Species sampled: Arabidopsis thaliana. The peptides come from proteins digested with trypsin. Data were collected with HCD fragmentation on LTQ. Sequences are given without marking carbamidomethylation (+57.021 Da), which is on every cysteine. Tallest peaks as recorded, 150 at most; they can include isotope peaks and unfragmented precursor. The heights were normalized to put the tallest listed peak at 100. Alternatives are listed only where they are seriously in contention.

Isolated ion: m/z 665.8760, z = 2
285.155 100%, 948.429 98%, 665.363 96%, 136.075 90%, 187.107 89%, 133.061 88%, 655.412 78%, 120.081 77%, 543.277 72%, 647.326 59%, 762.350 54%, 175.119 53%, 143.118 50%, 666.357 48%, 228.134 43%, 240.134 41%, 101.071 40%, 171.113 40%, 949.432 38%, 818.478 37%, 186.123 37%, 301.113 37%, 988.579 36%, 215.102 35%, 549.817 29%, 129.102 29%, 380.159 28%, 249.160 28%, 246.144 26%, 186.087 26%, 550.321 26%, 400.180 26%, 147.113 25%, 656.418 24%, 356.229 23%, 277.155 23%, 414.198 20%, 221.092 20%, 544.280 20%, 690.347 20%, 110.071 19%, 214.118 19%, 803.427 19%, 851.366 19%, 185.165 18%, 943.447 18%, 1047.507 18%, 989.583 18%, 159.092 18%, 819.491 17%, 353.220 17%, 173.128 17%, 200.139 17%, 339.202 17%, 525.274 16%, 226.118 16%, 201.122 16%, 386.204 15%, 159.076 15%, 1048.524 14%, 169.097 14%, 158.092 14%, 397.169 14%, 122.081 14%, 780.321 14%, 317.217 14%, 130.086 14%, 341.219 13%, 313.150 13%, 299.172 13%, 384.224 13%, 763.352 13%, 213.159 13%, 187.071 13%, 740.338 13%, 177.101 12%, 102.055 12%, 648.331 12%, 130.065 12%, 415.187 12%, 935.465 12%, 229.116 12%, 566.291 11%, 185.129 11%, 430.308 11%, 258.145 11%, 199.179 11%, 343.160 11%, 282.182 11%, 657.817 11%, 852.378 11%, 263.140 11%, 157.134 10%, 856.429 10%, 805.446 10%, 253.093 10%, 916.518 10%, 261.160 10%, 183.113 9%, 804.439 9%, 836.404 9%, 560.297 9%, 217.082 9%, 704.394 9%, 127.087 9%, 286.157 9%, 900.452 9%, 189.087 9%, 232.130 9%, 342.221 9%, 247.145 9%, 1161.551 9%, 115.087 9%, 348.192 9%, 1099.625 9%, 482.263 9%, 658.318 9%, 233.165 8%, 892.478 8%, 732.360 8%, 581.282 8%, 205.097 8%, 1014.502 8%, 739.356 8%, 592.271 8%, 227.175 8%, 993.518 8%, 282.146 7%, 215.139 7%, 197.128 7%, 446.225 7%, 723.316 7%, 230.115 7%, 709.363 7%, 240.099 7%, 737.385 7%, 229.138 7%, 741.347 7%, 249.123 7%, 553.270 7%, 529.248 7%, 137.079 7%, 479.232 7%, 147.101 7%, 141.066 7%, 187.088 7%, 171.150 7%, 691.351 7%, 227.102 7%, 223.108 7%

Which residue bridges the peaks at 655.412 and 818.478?
The peaks are 163.066 apart, matching tyrosine (Y) with residue mass 163.063.

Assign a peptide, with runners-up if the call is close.
DVQGLYPQLGLK
ID confidence: 90%

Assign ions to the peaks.
136.075 is imm Y | 187.107 is a2 | 655.412 is y6 | 101.071 is imm Q | 818.478 is y7 | 988.579 is y9 | 215.102 is b2 | 129.102 is y1-H2O | 400.180 is b4 | 147.113 is y1 | 656.418 is y6 M+1 | 989.583 is y9 M+1 | 317.217 is y3 | 130.086 is y1-NH3 | 343.160 is b3 | 137.079 is imm Y M+1
Probable second peptide in the scan: GLNVWDSFTHR, 2+, precursor 666.33. Ions: 171.113 is b2 | 175.119 is y1 | 285.155 is b3 | 384.224 is b4 | 560.297 is y4 | 647.326 is y5 | 762.350 is y6 | 948.429 is y7